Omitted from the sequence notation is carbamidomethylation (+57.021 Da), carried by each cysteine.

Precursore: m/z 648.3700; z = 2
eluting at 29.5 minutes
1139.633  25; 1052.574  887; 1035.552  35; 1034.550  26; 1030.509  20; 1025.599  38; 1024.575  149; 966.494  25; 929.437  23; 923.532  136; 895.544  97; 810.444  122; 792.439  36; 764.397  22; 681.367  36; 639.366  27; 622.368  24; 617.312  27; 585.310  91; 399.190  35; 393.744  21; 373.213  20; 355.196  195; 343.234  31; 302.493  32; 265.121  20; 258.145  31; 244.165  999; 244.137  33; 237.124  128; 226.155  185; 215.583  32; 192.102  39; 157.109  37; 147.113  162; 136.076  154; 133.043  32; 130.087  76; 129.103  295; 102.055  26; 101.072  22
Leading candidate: RPASPISTIQ[Deamidated]PK [confident, 99%]
PTMs: deamidation on Q10
Chemical formula: C57H98N16O18
Theoretical neutral mass: 1294.7245 Da
Mass error: +0.7 ppm
Intensity explained: 76%
Backbone bonds with an ion: 6 of 11
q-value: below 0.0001
Measured neutral mass: 1294.725 Da
Peak labels:
m/z 129.103: y(1)-H2O
m/z 130.087: y(1)-NH3
m/z 147.113: y(1)
m/z 226.155: y(2)-H2O
m/z 244.165: y(2)
m/z 355.196: y(3)-H2O
m/z 373.213: y(3)
m/z 622.368: b(6)
m/z 639.366: p-H2O 2+
m/z 792.439: b(8)-H2O
m/z 810.444: b(8)
m/z 923.532: b(9)
m/z 1024.575: y(10)-H2O
m/z 1035.552: b(10)-NH3
m/z 1052.574: b(10)
m/z 1139.633: y(11)

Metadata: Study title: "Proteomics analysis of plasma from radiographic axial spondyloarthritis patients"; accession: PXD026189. Material from Homo sapiens was analysed. Experimental condition: material: depleted plasma; treatment: adalimumab; clinical group: axial spondyloarthritis, non-responder. Proteolysis was carried out with trypsin. Run on Q Exactive HF.